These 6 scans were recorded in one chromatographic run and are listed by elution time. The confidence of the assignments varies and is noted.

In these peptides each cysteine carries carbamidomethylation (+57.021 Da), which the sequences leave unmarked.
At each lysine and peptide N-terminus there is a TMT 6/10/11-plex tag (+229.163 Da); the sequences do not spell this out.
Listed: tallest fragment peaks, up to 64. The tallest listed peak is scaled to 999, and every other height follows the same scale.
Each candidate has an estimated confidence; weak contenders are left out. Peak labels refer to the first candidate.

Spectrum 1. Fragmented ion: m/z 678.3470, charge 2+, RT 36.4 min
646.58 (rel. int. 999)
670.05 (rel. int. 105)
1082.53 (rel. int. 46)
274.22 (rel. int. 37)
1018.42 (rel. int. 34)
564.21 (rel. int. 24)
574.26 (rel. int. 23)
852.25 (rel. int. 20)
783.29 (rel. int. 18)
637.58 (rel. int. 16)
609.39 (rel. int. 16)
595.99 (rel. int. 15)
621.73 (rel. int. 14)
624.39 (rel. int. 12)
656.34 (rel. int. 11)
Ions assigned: 1082.53 b8, 274.22 y2
Top hit: GMM[Oxidation]STVTEVR
Confidence in the match: outside chance
Other contenders: GM[Oxidation]MSTVTEVR - outside chance
The doubt is over which residue is modified.
Neutral mass: 1354.679 Da

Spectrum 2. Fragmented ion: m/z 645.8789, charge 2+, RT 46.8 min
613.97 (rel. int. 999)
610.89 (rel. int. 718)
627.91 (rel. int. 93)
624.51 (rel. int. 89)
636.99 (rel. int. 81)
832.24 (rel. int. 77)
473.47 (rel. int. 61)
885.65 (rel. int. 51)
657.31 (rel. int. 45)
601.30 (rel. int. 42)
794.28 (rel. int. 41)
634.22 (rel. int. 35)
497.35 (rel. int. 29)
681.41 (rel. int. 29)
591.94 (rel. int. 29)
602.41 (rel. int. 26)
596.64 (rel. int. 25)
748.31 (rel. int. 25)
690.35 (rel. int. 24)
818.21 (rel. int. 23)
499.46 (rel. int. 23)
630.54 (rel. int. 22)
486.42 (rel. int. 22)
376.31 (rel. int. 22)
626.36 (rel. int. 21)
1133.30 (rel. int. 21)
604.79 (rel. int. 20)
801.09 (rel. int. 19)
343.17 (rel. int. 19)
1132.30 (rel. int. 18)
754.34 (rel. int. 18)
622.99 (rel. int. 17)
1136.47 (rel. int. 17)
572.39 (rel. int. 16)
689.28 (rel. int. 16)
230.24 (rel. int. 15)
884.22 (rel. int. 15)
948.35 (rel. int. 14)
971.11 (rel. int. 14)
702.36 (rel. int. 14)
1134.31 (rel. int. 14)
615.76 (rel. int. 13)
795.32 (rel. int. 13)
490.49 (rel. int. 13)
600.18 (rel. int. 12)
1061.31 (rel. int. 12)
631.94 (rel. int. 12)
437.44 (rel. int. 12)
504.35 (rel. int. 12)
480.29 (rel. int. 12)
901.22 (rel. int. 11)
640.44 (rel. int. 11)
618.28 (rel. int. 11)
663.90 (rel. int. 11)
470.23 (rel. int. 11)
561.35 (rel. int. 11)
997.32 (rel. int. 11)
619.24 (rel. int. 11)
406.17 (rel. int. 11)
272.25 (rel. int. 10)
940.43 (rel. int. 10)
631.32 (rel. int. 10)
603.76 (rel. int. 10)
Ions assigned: 636.99 precursor-H2O++, 473.47 y2, 601.30 y4, 690.35 b4, 818.21 b6, 376.31 y1
Top hit: LM[Oxidation]AEGAPK
Confidence in the match: probable
Matched intensity: 8%
Protein: Neural cell adhesion molecule L1 (L1CAM, P32004)
Neutral mass: 1289.743 Da

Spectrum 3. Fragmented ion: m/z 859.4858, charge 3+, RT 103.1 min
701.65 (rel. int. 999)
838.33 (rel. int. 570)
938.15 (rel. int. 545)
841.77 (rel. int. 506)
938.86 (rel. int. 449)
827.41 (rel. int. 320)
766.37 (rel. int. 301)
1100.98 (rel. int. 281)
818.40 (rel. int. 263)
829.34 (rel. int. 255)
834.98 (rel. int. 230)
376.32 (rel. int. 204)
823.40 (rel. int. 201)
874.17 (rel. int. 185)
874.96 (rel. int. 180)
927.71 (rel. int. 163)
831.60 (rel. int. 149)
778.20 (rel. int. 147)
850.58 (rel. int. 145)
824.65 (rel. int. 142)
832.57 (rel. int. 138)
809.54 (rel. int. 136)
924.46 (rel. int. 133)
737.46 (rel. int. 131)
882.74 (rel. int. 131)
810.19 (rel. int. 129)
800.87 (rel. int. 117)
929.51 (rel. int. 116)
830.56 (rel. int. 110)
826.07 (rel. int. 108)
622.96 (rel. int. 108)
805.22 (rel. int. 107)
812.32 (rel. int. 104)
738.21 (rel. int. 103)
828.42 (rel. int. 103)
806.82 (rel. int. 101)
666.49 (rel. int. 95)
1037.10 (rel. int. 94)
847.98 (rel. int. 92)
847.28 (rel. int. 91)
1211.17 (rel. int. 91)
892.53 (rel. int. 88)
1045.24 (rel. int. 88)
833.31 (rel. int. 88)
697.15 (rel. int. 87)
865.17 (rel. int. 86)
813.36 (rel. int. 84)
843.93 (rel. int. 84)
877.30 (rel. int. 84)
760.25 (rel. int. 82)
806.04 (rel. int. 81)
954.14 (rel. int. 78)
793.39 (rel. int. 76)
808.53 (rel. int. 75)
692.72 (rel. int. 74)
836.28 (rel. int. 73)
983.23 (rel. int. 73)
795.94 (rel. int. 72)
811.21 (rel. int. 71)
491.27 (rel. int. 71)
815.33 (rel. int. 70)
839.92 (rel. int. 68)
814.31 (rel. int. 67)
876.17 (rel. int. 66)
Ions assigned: 701.65 y4, 938.86 b13++ or y15++, 766.37 b10++, 1100.98 b16++, 829.34 y5, 376.32 y1, 810.19 b11++, 622.96 b7++, 666.49 b8++, 491.27 y2
Top hit: IKTELNSSAESEQPLDK
Confidence in the match: secure
Matched intensity: 28%
Protein: PAX3- and PAX7-binding protein 1 (PAXBP1, Q9Y5B6)
Neutral mass: 2575.436 Da

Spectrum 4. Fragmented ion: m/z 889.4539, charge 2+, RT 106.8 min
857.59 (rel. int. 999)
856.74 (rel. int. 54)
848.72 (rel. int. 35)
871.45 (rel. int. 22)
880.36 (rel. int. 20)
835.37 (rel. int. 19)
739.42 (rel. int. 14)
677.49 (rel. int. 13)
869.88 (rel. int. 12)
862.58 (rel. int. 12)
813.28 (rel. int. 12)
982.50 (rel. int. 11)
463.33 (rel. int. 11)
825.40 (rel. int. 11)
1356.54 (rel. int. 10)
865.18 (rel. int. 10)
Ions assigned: 880.36 precursor-H2O++, 677.49 y4, 463.33 y2
Top hit: QCMM[Oxidation]FSATLSK
Confidence in the match: uncertain
Other contenders: QCM[Oxidation]MFSATLSK - uncertain
The doubt is over which residue is modified.
Protein: ATP-dependent RNA helicase DDX39A (DDX39A, O00148)
Neutral mass: 1776.893 Da

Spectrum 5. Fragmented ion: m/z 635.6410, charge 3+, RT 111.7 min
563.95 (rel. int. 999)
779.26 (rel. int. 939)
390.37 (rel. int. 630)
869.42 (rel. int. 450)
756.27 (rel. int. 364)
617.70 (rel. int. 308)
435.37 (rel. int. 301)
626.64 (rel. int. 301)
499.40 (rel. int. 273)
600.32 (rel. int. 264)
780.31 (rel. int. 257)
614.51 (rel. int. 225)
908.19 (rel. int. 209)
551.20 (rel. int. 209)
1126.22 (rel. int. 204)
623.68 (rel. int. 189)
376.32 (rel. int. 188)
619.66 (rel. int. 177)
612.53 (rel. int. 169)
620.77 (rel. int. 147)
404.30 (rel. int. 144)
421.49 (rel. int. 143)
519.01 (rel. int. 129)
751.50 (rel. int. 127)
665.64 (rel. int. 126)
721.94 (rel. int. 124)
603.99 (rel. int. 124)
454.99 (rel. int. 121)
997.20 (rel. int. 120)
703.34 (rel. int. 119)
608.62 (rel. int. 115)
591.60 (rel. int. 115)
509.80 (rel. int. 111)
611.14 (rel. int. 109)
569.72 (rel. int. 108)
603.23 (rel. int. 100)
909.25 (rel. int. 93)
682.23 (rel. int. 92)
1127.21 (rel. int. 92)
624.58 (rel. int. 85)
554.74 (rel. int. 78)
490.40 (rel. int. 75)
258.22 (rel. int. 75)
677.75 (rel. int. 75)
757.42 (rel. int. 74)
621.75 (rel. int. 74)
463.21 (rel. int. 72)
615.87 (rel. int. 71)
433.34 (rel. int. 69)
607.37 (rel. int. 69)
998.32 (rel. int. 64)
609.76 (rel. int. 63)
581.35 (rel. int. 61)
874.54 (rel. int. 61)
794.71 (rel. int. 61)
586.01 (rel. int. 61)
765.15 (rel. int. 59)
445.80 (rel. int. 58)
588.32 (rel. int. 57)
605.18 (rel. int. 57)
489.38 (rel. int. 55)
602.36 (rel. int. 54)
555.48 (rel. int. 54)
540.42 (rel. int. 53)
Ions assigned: 563.95 b7++, 779.26 y7, 390.37 y7++, 869.42 b5, 756.27 b4, 435.37 b5++, 499.40 b6++, 780.31 y7 isotope, 908.19 y8, 551.20 y5, 612.53 b8++, 404.30 y4, 519.01 y9++, 751.50 b10++, 454.99 y8++, 509.80 y9-H2O++, 603.23 b8-H2O++, 909.25 y8 isotope, 682.23 y6, 554.74 b7-H2O++, 677.75 b9++, 757.42 b4 isotope, 794.71 b11++, 445.80 y8-H2O++
Top hit: M[Oxidation]YTDIQEPMFSAAR
Confidence in the match: secure
Matched intensity: 57%
Protein: Ubiquilin-4 (UBQLN4, Q9NRR5)
Neutral mass: 1903.901 Da

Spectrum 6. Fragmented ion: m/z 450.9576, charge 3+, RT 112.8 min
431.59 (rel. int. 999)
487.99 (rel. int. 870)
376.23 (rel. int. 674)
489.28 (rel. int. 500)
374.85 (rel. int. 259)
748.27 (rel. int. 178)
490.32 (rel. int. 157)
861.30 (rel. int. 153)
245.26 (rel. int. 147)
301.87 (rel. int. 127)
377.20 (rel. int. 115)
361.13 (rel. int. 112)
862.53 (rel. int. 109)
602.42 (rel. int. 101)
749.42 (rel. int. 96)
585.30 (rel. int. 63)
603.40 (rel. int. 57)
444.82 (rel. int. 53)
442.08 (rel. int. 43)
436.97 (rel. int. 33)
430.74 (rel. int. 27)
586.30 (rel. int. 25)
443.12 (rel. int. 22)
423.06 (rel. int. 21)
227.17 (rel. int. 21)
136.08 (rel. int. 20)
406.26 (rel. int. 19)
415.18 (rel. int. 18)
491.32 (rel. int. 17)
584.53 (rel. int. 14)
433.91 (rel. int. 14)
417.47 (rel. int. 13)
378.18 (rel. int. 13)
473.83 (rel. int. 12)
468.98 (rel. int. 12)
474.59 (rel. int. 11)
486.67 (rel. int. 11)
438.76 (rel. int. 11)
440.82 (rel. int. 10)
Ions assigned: 431.59 b5++ or y5++, 487.99 b6++, 376.23 y1, 489.28 y2 or b2, 245.26 y2++ or b2++, 301.87 b3++, 377.20 y1 isotope, 602.42 b3, 585.30 b3-NH3, 586.30 b3-NH3 isotope
Top hit: QMLLFLK
Confidence in the match: favoured
Other contenders: IGQGYLIK at M+1 - outside chance
Another sequence also explains some of the peaks.
Neutral mass: 1349.851 Da

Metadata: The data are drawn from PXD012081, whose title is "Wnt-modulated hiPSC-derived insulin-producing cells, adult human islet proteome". Species sampled: Homo sapiens. Sample conditions: run type: fraction series; material: hiPSC-derived pancreatic endocrine cells and adult pancreatic islets (mixed in TMT pool); extract: basic pH reversed-phase peptide fraction. Protein cleavage by trypsin. Acquisition details: instrument Orbitrap Fusion, fragmentation CID. The fragment scans are low resolution (about ±0.5 m/z).